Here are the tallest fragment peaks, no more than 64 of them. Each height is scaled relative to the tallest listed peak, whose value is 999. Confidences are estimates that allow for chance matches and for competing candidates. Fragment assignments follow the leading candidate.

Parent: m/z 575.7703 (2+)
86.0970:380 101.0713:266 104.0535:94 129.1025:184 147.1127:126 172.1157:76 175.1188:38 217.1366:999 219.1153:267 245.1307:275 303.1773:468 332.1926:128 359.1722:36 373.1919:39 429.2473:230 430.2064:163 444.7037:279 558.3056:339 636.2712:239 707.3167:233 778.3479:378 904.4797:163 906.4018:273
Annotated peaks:
  86.0970 immonium L/I
  101.0713 immonium Q
  104.0535 immonium M
  175.1188 y1
  217.1366 a2
  245.1307 b2
  303.1773 y2
  373.1919 b3
  444.7037 y8-H2O++
  636.2712 y5
  707.3167 y6
  778.3479 y7
  906.4018 y8
Match: MIQAASMDQR
Conf.: 0.99
Chemical formula: C45H79N15O16S2
Explained intensity: 70%
Taxon: Pseudomonas putida
Precursor neutral mass: 1149.526 Da

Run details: Sample organism: Pseudomonas putida KT2440. Sample details: strain: PaW85 (KT2440 isogenic); material: whole cells; genotype: rluA deletion; medium: M9 glucose + casamino acids; time: mid-log phase. Protein cleavage by trypsin. Acquisition instrument: LTQ Orbitrap XL.